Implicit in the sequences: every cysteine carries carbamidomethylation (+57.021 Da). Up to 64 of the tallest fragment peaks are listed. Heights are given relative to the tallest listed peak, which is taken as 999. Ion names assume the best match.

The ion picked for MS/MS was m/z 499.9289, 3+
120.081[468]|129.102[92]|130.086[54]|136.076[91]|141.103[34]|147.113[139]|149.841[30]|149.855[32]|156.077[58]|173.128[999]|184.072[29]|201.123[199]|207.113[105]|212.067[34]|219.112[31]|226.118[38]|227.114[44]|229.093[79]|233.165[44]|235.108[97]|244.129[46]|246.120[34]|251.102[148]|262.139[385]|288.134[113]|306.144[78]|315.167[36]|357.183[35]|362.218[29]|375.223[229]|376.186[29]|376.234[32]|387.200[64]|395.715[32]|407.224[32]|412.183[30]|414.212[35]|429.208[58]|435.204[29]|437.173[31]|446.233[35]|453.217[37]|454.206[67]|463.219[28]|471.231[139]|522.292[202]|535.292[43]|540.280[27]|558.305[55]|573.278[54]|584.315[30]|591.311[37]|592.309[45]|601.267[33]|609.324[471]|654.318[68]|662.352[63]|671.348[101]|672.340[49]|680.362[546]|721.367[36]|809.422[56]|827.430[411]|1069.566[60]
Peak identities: 147.113 = y1; 262.139 = y2; 375.223 = y3; 522.292 = y4; 609.324 = y5; 680.362 = y6; 827.430 = y7; 1069.566 = y8; 535.292 = y8++; 592.309 = y9++; 201.123 = b2; 315.167 = b3; 429.208 = b4; 671.348 = b5; 129.102 = y1-H2O; 130.086 = y1-NH3; 244.129 = y2-H2O; 591.311 = y5-H2O; 662.352 = y6-H2O; 809.422 = y7-H2O; 412.183 = b4-NH3; 654.318 = b5-NH3; 173.128 = a2; 207.113 = int SF-CO; 219.112 = int FA; 229.093 = int NN; 235.108 = int SF; 288.134 = int FAS-H2O; 306.144 = int FAS; 376.186 = int FID; 463.219 = int SFID; 471.231 = int NNK(gg); 584.315 = int LNNK(gg); 120.081 = imm. F
Proposed peptide: SLNNK(gg)FASFIDK (confidence 0.99)
Mods: a diglycine remnant of ubiquitin on K5 | Formula: C67H104N18O21 | Bond coverage: 10 of 11 | Protein's organism: Mus musculus | Observed mass: 1496.765 Da

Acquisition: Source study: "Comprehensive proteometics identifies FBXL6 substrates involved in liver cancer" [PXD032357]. The analysed material came from Mus musculus. Protease used: trypsin. Fragmentation by HCD; spectra measured on Orbitrap Fusion.